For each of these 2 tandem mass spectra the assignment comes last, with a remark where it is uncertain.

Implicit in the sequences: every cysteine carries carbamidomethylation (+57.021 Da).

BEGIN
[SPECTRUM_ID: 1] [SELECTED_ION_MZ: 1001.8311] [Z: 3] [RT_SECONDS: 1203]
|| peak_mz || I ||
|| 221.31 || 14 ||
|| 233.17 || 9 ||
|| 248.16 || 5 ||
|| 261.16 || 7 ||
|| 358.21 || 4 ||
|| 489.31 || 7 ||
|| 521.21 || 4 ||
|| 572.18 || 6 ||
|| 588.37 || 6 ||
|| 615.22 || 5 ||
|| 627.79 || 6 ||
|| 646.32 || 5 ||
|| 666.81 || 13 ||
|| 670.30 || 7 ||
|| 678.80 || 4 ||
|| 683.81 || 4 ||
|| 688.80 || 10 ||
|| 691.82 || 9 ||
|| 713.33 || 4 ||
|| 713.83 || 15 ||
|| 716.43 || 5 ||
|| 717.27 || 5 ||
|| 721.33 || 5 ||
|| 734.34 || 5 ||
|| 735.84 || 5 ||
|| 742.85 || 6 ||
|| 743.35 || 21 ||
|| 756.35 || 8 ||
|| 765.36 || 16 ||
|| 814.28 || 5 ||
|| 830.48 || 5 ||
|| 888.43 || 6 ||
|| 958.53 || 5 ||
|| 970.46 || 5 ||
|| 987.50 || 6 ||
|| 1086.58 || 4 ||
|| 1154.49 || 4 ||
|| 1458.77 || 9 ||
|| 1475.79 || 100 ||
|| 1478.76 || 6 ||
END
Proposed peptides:
1. FLEQQNQVLETKWELLQQLDLNNC (confidence 60%)
Peak assignments:
743.35	b6-NH3
1458.77	b12
233.17	a2
261.16	b2
888.43	b7
987.50	b8
970.46	b8-NH3
646.32	b5

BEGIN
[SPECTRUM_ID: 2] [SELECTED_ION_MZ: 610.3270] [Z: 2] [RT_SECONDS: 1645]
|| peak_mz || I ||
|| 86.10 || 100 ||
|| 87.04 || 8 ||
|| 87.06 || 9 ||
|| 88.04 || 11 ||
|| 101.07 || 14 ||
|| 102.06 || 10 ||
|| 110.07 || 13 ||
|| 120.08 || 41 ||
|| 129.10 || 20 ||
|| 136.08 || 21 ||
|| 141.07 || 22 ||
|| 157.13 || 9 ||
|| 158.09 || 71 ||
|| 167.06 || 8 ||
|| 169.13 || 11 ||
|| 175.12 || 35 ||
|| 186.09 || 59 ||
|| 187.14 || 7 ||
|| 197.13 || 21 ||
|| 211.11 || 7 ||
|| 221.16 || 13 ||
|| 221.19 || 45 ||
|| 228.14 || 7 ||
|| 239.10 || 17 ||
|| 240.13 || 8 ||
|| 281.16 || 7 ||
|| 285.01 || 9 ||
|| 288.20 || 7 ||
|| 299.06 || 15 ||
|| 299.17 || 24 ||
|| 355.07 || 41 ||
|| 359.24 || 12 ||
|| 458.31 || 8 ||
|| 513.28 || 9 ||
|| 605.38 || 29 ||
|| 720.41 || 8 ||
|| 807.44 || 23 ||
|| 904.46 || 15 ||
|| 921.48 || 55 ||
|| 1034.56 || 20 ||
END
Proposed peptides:
1. ANLTCTLTGLR (confidence 55%)
Peak assignments:
86.10	L/I immonium
158.09	a2
186.09	b2
921.48	y8
175.12	y1
299.17	b3
1034.56	y9
904.46	y8-NH3
87.06	N immonium
228.14	internal-NL
288.20	y2
281.16	b3-H2O

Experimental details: Proteins were digested with trypsin. MS/MS on Q Exactive HF, fragmentation by HCD.